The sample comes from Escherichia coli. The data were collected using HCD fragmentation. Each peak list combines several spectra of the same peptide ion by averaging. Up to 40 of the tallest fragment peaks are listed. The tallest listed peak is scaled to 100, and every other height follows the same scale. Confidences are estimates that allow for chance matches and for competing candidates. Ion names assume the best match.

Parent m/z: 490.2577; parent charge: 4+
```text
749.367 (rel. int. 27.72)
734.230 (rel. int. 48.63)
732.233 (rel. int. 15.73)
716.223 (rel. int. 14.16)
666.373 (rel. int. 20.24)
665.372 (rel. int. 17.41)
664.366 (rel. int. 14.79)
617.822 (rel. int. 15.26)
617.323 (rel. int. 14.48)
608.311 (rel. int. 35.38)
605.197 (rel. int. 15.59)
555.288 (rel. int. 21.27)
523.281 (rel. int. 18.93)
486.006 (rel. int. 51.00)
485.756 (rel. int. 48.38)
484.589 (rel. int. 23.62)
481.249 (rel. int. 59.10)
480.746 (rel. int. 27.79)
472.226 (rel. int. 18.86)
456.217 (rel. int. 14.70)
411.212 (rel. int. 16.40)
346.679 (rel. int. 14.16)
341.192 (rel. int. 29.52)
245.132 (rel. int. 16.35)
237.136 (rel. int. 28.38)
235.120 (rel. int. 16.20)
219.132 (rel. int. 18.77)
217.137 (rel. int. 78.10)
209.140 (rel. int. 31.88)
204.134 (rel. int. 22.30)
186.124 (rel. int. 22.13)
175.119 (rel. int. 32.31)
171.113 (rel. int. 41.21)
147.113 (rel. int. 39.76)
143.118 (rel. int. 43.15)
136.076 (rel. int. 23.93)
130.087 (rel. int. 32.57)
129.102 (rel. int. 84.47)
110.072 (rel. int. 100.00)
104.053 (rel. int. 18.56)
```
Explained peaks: 110.07 [immonium H] | 129.10 [y(1)-H2O+] | 130.09 [y(1)-NH3+] | 143.12 [int(IG-CO)] | 147.11 [y(1)+] | 171.11 [int(IG)] | 186.12 [y(2)-H2O+] | 204.13 [y(2)+] | 209.14 [int(HV-CO)] | 235.12 [int(PH)] | 237.14 [int(HV)] | 245.13 [b(3)++] | 341.19 [y(3)+] | 346.68 [y(6)++] | 411.21 [b(6)-H2O++] | 456.22 [y(4)+] | 472.23 [b(3)-NH3+] | 485.76 [precursor-H2O++++] | 486.01 [precursor-NH3++++] | 555.29 [y(5)+] | 608.31 [b(4)-H2O+] | 617.32 [y(12)++] | 617.82 [y(12)++ iso1] | 749.37 [y(7)+]
Interpretation: TK[Hex]PHVNVGTIGHVDHGK
How sure: 0.99
Competing matches: none close
Theoretical neutral mass: 1957.0017 Da | Explained intensity: 64% | Bonds covered: 9 of 16